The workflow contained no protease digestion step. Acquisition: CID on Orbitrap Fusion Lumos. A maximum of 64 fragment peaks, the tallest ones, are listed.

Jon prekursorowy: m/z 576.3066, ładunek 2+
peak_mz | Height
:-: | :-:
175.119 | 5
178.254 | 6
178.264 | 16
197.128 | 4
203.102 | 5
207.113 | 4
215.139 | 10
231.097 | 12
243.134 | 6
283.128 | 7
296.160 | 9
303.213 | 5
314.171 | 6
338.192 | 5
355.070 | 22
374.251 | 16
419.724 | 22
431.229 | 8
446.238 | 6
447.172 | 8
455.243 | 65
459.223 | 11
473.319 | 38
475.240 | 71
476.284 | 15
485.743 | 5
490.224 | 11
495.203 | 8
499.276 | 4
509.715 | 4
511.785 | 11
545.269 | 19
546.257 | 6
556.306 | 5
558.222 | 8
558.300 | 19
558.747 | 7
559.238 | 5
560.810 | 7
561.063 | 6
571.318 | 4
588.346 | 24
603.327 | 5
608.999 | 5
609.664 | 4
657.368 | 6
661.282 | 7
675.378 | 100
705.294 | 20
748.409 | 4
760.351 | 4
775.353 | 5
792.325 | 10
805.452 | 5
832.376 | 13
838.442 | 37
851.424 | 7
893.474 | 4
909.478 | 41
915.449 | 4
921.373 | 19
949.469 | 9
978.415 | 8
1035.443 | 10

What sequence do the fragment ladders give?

The precursor ion at m/z 576.3066 carries charge 2+, so its neutral mass is 1150.599 Da.

In the y series, reading runs from the C-terminus and begins at water plus a proton (19.018):
y1 175.119: +156.101 = R
y2 303.213: +128.094 = K
y3 374.251: +71.038 = A
y4 473.319: +99.068 = V
y5 588.346: +115.027 = D
y6 675.378: +87.032 = S
y7 838.442: +163.064 = Y
y8 909.478: +71.036 = A
From: last y ion; to: whole peptide (MH+); difference: 242.13 = maybe E + L/I, or K + N; order not shown

Reading the b ions from the N-terminus, with a proton (1.007) as the start:
b2 243.134: +242.127 = maybe E + L/I, or K + N; order not shown
b3 314.171: +71.037 = A

Sequence with mass gaps: [242.127]AYSDVAKR.

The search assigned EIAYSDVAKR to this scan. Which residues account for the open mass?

EI weighs 242.127, for the gap of 242.127.
The peptide's calculated mass is 1150.598 Da.

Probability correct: 0.99
Marked peaks: y1 (175.119); a2 (215.139); b2 (243.134); b3-H2O (296.160); y2 (303.213); b3 (314.171); y6++ (338.192); y3 (374.251); y7++ (419.724); y8-H2O++ (446.238); y8++ (455.243); b4-H2O (459.223); y4 (473.319); y9++ (511.785); b5-H2O (546.257); y5-NH3 (571.318); y5 (588.346); y6-H2O (657.368); b6-H2O (661.282); y6 (675.378); b7-H2O (760.351); y7 (838.442); y8 (909.478)